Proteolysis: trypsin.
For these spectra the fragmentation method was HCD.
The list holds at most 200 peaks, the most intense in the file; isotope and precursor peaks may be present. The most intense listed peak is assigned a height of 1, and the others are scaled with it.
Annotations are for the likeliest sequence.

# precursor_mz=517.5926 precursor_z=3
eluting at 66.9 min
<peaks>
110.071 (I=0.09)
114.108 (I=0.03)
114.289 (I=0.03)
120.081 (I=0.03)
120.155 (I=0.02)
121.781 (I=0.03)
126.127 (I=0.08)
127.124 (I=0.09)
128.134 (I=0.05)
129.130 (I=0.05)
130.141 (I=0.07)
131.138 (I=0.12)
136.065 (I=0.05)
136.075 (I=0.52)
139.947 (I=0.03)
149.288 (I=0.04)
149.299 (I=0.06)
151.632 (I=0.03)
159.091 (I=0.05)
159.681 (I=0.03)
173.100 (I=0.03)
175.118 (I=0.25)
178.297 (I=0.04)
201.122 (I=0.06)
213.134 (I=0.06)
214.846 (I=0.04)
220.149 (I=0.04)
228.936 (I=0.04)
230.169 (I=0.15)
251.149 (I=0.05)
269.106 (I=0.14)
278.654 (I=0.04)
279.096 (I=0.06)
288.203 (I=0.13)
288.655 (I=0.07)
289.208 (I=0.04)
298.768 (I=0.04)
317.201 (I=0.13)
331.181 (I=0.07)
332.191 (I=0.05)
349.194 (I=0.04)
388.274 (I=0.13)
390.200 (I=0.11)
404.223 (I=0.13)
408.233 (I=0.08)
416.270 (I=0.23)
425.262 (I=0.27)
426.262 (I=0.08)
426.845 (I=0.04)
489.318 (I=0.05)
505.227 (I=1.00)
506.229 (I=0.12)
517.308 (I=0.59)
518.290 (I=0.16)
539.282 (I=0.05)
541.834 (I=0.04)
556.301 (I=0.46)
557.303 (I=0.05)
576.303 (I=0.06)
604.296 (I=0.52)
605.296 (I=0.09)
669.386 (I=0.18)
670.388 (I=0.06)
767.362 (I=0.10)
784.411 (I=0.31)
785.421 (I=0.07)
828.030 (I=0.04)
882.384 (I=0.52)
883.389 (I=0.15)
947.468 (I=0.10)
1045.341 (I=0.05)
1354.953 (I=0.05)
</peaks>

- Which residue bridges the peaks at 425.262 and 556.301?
  Subtraction gives 131.039, which matches the residue mass of methionine (M) (131.040).

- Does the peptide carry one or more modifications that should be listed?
  Yes, the peptide has a TMT 6/10/11-plex tag on the N-terminus and carbamidomethylation on C1.

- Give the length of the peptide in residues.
  10 residues long.

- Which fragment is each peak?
  b2 at 505.227; imm. Y at 136.075; b3 at 604.296; b5 at 882.384; y4 at 556.301; y6 at 784.411; y3 at 425.262; y1 at 175.118; y5 at 669.386; b5 iso1 at 883.389; cleaved tag at 230.169; internal MH at 269.106; y2 at 288.203; reporter ion at 131.138; b2 iso1 at 506.229; b1 at 390.200; y7 at 947.468; b4 at 767.362; b3 iso1 at 605.296; reporter ion at 127.124; imm. H at 110.071; y3-NH3 at 408.233; reporter ion at 126.127; y3 iso1 at 426.262; y6 iso1 at 785.421; reporter ion at 130.141; internal YD at 279.096; a3 at 576.303; y3(2+) at 213.134; y5 iso1 at 670.388; y4 iso1 at 557.303; reporter ion at 129.130; reporter ion at 128.134; internal HL at 251.149; y2 iso1 at 289.208; y4(2+) at 278.654

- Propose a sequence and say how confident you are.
  [TMT6plex]-C[Carbamidomethyl]DVYDIMHLR
Est. probability: 99%